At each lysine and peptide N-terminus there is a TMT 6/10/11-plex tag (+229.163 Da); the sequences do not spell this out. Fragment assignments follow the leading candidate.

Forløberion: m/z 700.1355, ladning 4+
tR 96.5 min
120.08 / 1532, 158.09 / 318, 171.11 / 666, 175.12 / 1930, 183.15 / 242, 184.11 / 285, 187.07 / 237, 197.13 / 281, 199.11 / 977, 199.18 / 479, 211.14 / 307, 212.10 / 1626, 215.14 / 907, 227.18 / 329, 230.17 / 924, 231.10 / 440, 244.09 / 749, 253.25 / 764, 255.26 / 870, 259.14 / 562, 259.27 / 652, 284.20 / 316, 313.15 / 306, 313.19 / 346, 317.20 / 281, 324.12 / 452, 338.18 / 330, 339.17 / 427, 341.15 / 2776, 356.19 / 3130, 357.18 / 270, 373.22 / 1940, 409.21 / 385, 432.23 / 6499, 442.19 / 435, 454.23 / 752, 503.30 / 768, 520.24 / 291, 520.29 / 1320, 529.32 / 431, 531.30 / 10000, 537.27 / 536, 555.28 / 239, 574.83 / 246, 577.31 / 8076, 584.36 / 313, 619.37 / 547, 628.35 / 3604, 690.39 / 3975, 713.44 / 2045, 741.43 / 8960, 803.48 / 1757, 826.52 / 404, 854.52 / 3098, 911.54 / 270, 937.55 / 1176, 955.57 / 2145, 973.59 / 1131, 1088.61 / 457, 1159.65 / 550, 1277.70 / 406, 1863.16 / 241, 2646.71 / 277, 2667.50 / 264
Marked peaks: 175.12 = y1 +R | 373.22 = y3 +PT | 520.29 = y4 +F | 577.31 = y5 +G | 690.39 = y6 +L | 803.48 = y7 +L | 973.59 = y9 +GL | 1088.61 = y10 +D | 1159.65 = y11 +A | 317.20 = b1 +S | 432.23 = b2 +D | 531.30 = b3 +V | 628.35 = b4 +P | 741.43 = b5 +I | 854.52 = b6 +I | 955.57 = b7 +T | 158.09 = y1-NH3 | 259.14 = y2-NH3 | 356.19 = y3-NH3 | 937.55 = b7-H2O | 1277.70 = b10-H2O | 503.30 = a3 | 713.44 = a5 | 826.52 = a6 | 171.11 = GL internal | 183.15 = PI-CO internal | 184.11 = PN-CO internal | 187.07 = AD internal | 197.13 = VP internal | 199.11 = TP internal | 199.18 = II-CO internal | 211.14 = PI internal | 212.10 = PN internal | 215.14 = IT internal | 227.18 = II internal | 231.10 = TE internal | 244.09 = NE internal | 284.20 = GLL internal | 313.15 = TPN internal | 339.17 = NEL-H2O internal | 341.15 = PNE internal | 357.18 = NEL internal | 442.19 = TPNE internal | 454.23 = PNEL internal | 555.28 = PNELT internal | 120.08 = immonium F | 230.17 = tag ion
Leading candidate: SDVPIITPNELTEADGLLLGFPTR
Confidence in the match: high, 99%
Molecular formula: C123[13C]4H206N29[15N]O40; Intensity explained: 92%; From protein: NAD(P)H dehydrogenase (quinone) (KIW84_072770, A0A9D4VPG2); Protein's organism: Pisum sativum

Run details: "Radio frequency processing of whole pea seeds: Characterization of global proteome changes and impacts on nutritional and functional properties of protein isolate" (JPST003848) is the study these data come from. In terms of species, the sample is from Lathyrus oleraceus subsp. oleraceus. Conditions of this sample: material: seed protein isolate. Proteolysis was carried out with trypsin. Instrument used: Q Exactive.